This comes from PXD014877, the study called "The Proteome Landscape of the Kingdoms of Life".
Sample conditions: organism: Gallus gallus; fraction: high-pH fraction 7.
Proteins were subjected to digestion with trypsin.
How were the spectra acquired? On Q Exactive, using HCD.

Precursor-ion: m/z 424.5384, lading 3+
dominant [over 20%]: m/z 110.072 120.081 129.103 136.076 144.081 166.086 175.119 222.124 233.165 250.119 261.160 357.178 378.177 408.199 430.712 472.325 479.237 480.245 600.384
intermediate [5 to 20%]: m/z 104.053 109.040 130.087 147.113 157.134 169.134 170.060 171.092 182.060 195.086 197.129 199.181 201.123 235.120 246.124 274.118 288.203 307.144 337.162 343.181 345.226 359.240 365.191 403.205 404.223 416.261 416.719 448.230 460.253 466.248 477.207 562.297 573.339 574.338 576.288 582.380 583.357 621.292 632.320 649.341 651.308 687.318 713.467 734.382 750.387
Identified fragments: 166.09 [y1+] | 195.09 [b2+] | 337.16 [b4+] | 408.20 [b5+] | 479.24 [b6+] | 576.29 [b7+] | 357.18 [b8++] | 430.71 [b9++] | 480.25 [b10++] | 632.32 [y5-CH4SO+] | 403.21 [precursor-CH4SO+++] | 104.05 [imm. M] | 110.07 [imm. H] | 120.08 [imm. F]
Match: HGAAAAPHFVM(+15.99)F, very strong, 99%
Modifications: oxidation on M11; Formula: C59H82N16O14S; Theoretical neutral mass: 1270.5917 Da; Error: +1.3 ppm; Matched intensity: 32%; Bonds covered: 9 of 11; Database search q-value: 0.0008; Species: Gallus gallus; Residues whose order the peaks leave open: H1-G2